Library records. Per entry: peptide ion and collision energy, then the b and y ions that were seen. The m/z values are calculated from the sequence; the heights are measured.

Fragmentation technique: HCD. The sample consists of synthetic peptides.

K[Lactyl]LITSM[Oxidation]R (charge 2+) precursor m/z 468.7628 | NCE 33
175.119: 1229 (y1); 314.207: 3540 (b2); 322.154: 158 (y2); 409.186: 1141 (y3); 427.292: 1604 (b3)
510.234: 5044 (y4); 528.339: 78 (b4); 623.318: 10000 (y5); 736.402: 2798 (y6)

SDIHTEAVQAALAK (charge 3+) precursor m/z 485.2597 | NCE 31
147.113: 4316 (y1); 166.121: 60 (y3²⁺); 203.066: 687 (b2); 218.150: 3105 (y2); 237.158: 228 (y5²⁺)
277.632: 140 (b5²⁺); 301.187: 572 (y6²⁺); 316.150: 158 (b3); 331.234: 1858 (y3); 350.721: 385 (y7²⁺)
377.672: 572 (b7²⁺); 386.240: 133 (y8²⁺); 402.271: 3311 (y4); 453.209: 1948 (b4); 473.308: 4475 (y5)
491.235: 186 (b9²⁺); 554.257: 546 (b5); 569.814: 272 (y11²⁺); 601.367: 10000 (y6); 618.815: 54 (b12²⁺)
654.333: 388 (b13²⁺); 683.299: 1415 (b6); 683.870: 37 (y13²⁺); 700.435: 468 (y7); 754.337: 7837 (b7)
771.472: 62 (y8); 853.405: 1759 (b8); 900.515: 337 (y9); 981.464: 78 (b9); 1001.563: 394 (y10)
1123.538: 17 (b11)

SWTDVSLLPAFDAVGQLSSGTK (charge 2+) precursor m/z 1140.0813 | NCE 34
147.113: 354 (y1); 248.160: 164 (y2); 274.119: 2037 (b2); 305.182: 223 (y3); 375.166: 459 (b3)
392.214: 632 (y4); 479.246: 1166 (y5); 490.193: 1126 (b4); 589.262: 466 (b5); 592.330: 1262 (y6)
676.294: 395 (b6); 720.389: 447 (y7); 777.410: 2864 (y8); 876.479: 902 (y9); 947.516: 1758 (y10)
1062.543: 665 (y11); 1209.611: 798 (y12); 1280.648: 453 (y13); 1377.701: 10000 (y14); 1490.785: 1277 (y15)
1603.869: 295 (y16); 1690.901: 760 (y17)

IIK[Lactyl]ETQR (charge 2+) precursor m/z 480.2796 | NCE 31
175.119: 508 (y1); 227.175: 1310 (b2); 303.178: 246 (y2); 367.196: 1246 (y5²⁺); 404.225: 1138 (y3)
423.738: 2316 (y6²⁺); 427.292: 483 (b3); 533.268: 3711 (y4); 556.334: 45 (b4); 657.382: 6 (b5)
733.384: 10000 (y5); 785.440: 7 (b6); 846.468: 1941 (y6)

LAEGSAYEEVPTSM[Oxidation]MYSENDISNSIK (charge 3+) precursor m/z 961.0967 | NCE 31
147.113: 10000 (y1); 185.128: 3420 (b2); 260.197: 2715 (y2); 314.171: 1141 (b3); 331.198: 334 (y6²⁺)
347.229: 1005 (y3); 371.193: 302 (b4); 461.272: 5728 (y4); 529.262: 2010 (b6); 548.304: 6855 (y5)
635.302: 1163 (y11²⁺); 661.388: 1410 (y6); 692.325: 1549 (b7); 776.415: 3726 (y7); 817.855: 777 (y14²⁺)
890.458: 4409 (y8); 916.906: 4749 (y16²⁺); 950.410: 2954 (b9); 966.440: 499 (y17²⁺); 1019.500: 5264 (y9)
1049.479: 6138 (b10); 1106.532: 8467 (y10); 1247.579: 1132 (b12); 1269.596: 5415 (y11); 1400.636: 543 (y12)
1481.646: 773 (b14); 1547.672: 117 (y13); 1634.704: 540 (y14); 1832.804: 1005 (y16)

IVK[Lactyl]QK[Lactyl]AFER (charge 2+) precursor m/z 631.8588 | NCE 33
175.119: 1385 (y1); 213.160: 1158 (b2); 304.162: 757 (y2); 371.229: 57 (b5²⁺); 413.276: 1059 (b3)
425.725: 106 (y6²⁺); 451.230: 1229 (y3); 522.267: 2610 (y4); 525.783: 2407 (y7²⁺); 541.334: 138 (b4)
575.317: 545 (y8²⁺); 722.383: 3879 (y5); 741.451: 117 (b5); 850.442: 6528 (y6); 1050.558: 10000 (y7)
1149.626: 1381 (y8)

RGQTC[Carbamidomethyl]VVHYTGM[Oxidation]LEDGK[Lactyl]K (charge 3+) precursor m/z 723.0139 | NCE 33
147.113: 6050 (y1); 347.229: 2380 (y2); 404.250: 10000 (y3); 443.236: 801 (b4); 519.277: 4678 (y4)
615.290: 652 (y10²⁺); 630.301: 2815 (b11²⁺); 648.320: 2428 (y5); 683.819: 2317 (y11²⁺); 761.404: 2340 (y6)
910.906: 3140 (b16²⁺); 965.461: 4495 (y8); 1066.509: 6250 (y9); 1229.572: 6094 (y10); 1259.595: 710 (b11)
1366.631: 1346 (y11)

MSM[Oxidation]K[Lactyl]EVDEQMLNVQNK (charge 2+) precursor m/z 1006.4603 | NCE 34
147.113: 2861 (y1); 219.080: 975 (b2); 261.156: 8394 (y2); 366.115: 3801 (b3); 389.214: 4946 (y3)
488.283: 7280 (y4); 566.231: 3774 (b4); 602.326: 10000 (y5); 695.274: 2605 (b5); 715.410: 4148 (y6)
794.342: 1914 (b6); 846.450: 3357 (y7); 974.509: 2249 (y8); 1103.551: 1749 (y9); 1218.578: 6626 (y10)
1317.647: 4434 (y11); 1446.689: 2419 (y12); 1646.805: 1844 (y13)

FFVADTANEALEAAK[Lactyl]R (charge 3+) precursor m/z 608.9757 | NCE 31
175.119: 2178 (y1); 188.121: 148 (y2²⁺); 223.640: 96 (y3²⁺); 259.158: 407 (y4²⁺); 295.144: 3984 (b2)
323.680: 88 (y5²⁺); 375.235: 1373 (y2); 380.222: 146 (y6²⁺); 394.213: 823 (b3); 446.272: 3618 (y3)
465.250: 349 (b4); 517.309: 7363 (y4); 537.283: 23 (y9²⁺); 580.277: 840 (b5); 646.352: 10000 (y5)
681.324: 1017 (b6); 752.361: 856 (b7); 759.436: 5601 (y6); 830.473: 2017 (y7); 866.404: 512 (b8)
959.516: 1155 (y8); 995.447: 819 (b9); 1066.484: 787 (b10); 1073.559: 869 (y9); 1144.596: 28 (y10)
1179.568: 82 (b11); 1245.643: 173 (y11); 1308.611: 62 (b12); 1360.670: 41 (y12); 1450.685: 17 (b14)

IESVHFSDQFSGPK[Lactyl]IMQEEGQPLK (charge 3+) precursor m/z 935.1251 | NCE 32
147.113: 4141 (y1); 243.134: 1298 (b2); 260.197: 327 (y2); 336.190: 101 (y6²⁺); 357.250: 10000 (y3)
530.261: 349 (y9²⁺); 542.330: 635 (y5); 566.293: 610 (b5); 639.293: 75 (b11²⁺); 671.372: 1461 (y6)
713.362: 297 (b6); 716.331: 116 (b13²⁺); 735.387: 2810 (y12²⁺); 800.415: 1279 (y7); 816.389: 191 (b14²⁺)
915.421: 269 (b8); 928.473: 1010 (y8); 938.451: 1052 (b16²⁺); 1002.491: 133 (y17²⁺); 1043.479: 930 (b9)
1046.007: 599 (y18²⁺); 1059.514: 4541 (y9); 1172.598: 1026 (y10); 1190.548: 670 (b10); 1237.605: 140 (y21²⁺)
1277.580: 599 (b11); 1334.601: 1838 (b12); 1345.642: 116 (y23²⁺); 1469.767: 563 (y12); 1526.788: 128 (y13)
1613.820: 326 (y14); 1744.854: 563 (b15)

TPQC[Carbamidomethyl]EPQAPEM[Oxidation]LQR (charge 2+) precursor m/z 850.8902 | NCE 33
175.119: 2395 (y1); 199.108: 1785 (b2); 303.178: 564 (y2); 327.166: 1254 (b3); 416.262: 736 (y3)
543.274: 937 (y9²⁺); 563.297: 755 (y4); 789.392: 5425 (y6); 860.429: 1693 (y7); 988.488: 620 (y8)
1085.541: 10000 (y9); 1214.583: 2186 (y10)

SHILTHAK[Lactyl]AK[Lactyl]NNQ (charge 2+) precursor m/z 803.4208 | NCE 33
147.076: 1803 (y1); 225.098: 10000 (b2); 261.119: 2217 (y2); 338.182: 5342 (b3); 375.162: 719 (y3)
451.266: 978 (b4); 480.767: 849 (b8²⁺); 516.285: 719 (b9²⁺); 552.314: 1030 (b5); 575.278: 613 (y4)
616.343: 1016 (b10²⁺); 689.373: 928 (b6); 760.410: 2273 (b7); 960.526: 3887 (b8); 1031.563: 3232 (b9)
1231.679: 1547 (b10); 1345.722: 1061 (b11)

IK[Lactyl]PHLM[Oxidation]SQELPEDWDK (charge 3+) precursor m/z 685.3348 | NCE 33
147.113: 937 (y1); 262.140: 1210 (y2); 274.663: 179 (b4²⁺); 314.207: 2761 (b2); 331.205: 291 (b5²⁺)
395.174: 1946 (y6²⁺); 404.723: 642 (b6²⁺); 448.219: 2032 (y3); 451.716: 130 (y7²⁺); 512.268: 672 (b8²⁺)
548.319: 789 (b4); 563.246: 1628 (y4); 576.790: 759 (b9²⁺); 633.332: 58 (b10²⁺); 661.403: 581 (b5)
692.289: 771 (y5); 789.341: 10000 (y6); 808.439: 671 (b6); 822.372: 650 (y13²⁺); 870.898: 1351 (y14²⁺)
895.471: 327 (b7); 902.425: 1753 (y7); 954.446: 202 (b15²⁺); 970.957: 151 (y15²⁺); 1023.529: 472 (b8)
1031.468: 1021 (y8); 1152.572: 1700 (b9); 1159.527: 135 (y9); 1246.559: 628 (y10); 1265.656: 332 (b10)
1393.594: 294 (y11); 1506.678: 287 (y12)

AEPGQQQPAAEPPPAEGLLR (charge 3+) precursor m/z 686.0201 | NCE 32
175.119: 2455 (y1); 201.087: 4475 (b2); 288.203: 240 (y2); 298.140: 544 (b3); 355.161: 1493 (b4)
378.224: 2070 (y7²⁺); 426.751: 6997 (y8²⁺); 458.309: 1102 (y4); 475.277: 10000 (y9²⁺); 483.220: 491 (b5)
587.351: 55 (y5); 611.278: 1020 (b6); 658.388: 868 (y6); 739.337: 1614 (b7); 755.441: 4321 (y7)
852.494: 4861 (y8); 907.427: 2773 (b9); 928.487: 1035 (y18²⁺); 949.547: 6636 (y9); 978.464: 577 (b10)
1078.589: 589 (y10); 1107.506: 1381 (b11); 1149.626: 662 (y11); 1317.716: 619 (y13)